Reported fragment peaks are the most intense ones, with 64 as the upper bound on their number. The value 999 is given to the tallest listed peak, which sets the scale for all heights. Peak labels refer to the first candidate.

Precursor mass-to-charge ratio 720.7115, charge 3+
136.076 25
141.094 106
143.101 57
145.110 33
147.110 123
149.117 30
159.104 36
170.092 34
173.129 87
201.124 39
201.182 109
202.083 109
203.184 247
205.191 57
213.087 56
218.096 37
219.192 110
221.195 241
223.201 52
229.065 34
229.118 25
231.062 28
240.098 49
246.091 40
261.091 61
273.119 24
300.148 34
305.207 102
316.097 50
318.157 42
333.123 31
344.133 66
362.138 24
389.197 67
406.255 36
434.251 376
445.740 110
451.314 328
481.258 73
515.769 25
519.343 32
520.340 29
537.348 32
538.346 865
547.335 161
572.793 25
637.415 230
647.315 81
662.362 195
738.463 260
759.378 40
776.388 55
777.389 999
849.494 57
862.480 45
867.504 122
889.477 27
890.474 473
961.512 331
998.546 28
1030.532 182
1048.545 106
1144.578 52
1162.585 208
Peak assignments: 451.314 is y1, 538.346 is y2, 637.415 is y3, 738.463 is y4, 867.504 is y5, 998.546 is y6, 434.251 is b1, 547.335 is b2, 662.362 is b3, 777.389 is b4, 890.474 is b5, 961.512 is b6, 1048.545 is b7, 1162.585 is b8, 520.340 is y2-18, 849.494 is y5-18, 759.378 is b4-18, 1030.532 is b7-18, 1144.578 is b8-18, 406.255 is a1, 519.343 is a2, 862.480 is a5, 173.129 is int. TV-28, 201.124 is int. TV, 202.083 is int. SN, 218.096 is int. NM-28, 229.118 is int. ID, 231.062 is int. DD, 246.091 is int. NM, 261.091 is int. ME, 273.119 is int. ASN, 333.123 is int. SNM, 362.138 is int. MET
Candidates:
1) [+304.2054]-EIDDLASNMETVSK[+304.2054], very high
Elemental formula: C77[13C]14H154N22[15N]2O33S
Theoretical neutral mass: 2159.1241 Da
Bonds covered: 13 of 13
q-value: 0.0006
Neutral mass: 2159.113 Da
Termini: one end was not made by the enzyme
Order not fixed by the main ion series: none

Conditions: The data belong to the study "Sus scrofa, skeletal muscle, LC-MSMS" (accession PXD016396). organism=Sus scrofa domesticus. Proteins were digested with trypsin. Instrument: Orbitrap Fusion (fragmentation by HCD).